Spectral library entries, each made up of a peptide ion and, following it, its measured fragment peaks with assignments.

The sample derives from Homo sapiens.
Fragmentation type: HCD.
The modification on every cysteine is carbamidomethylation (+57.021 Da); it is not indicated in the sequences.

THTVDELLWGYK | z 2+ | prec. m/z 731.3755
110.071 [18] "Imm-H"
120.081 [4]
129.102 [13] "y(1)-H2O+"
130.087 [7] "y(1)-NH3+"
136.076 [18] "Imm-Y"
147.113 [17] "y(1)+"
159.092 [11] "Imm-W"
166.061 [7]
167.093 [19]
195.088 [30]
204.077 [5]
211.119 [10] "a(2)+"
221.103 [6] "b(2)-H2O+"
222.088 [15]
239.114 [100] "b(2)+"
310.176 [12] "y(2)+"
322.151 [8] "b(3)-H2O+"
340.162 [15] "b(3)+"
358.161 [9] "int. DEL"
367.198 [22] "y(3)+"
445.193 [4] "int. TVDE"
471.245 [5] "int. DELL"
540.267 [7]
553.277 [32] "y(4)+"
558.277 [6]
653.351 [6]
666.362 [11] "y(5)+"
671.844 [9] "y(11)-H2O++"
680.848 [5] "y(11)++"
683.302 [5] "b(6)+"
722.368 [5] "precursor-H2O++"
778.373 [6] "b(7)-H2O+"
796.385 [7] "b(7)+"
891.459 [5] "b(8)-H2O+"
908.489 [6] "y(7)+"
909.474 [4] "b(8)+"
1023.514 [10] "y(8)+"
1122.583 [12] "y(9)+"
1205.616 [5] "y(10)-H2O+"
1223.630 [21] "y(10)+"
Certainty: 99%

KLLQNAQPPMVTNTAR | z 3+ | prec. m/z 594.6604
129.102 [16]
136.075 [5]
147.112 [6]
173.128 [15]
175.119 [7] "y(1)+"
201.123 [13]
203.102 [6]
239.094 [17]
256.002 [12]
270.107 [6]
284.008 [50]
299.061 [17]
355.070 [60]
356.070 [80]
357.067 [46]
445.232 [27] "y(8)++"
454.972 [27]
455.964 [7]
465.960 [6]
478.970 [7]
479.969 [12]
493.757 [100] "y(9)++"
496.987 [7]
518.259 [14]
562.294 [19] "y(5)+"
597.374 [7] "b(5)+"
617.323 [12]
624.327 [6]
624.819 [7]
661.359 [27] "y(6)+"
668.408 [13] "b(6)+"
779.436 [13] "b(7)-NH3+"
792.400 [11] "y(7)+"
796.468 [29] "b(7)+"
807.399 [15]
889.453 [42] "y(8)+"
920.481 [6]
986.489 [27]
987.506 [15]
1106.212 [5]
Certainty: 99%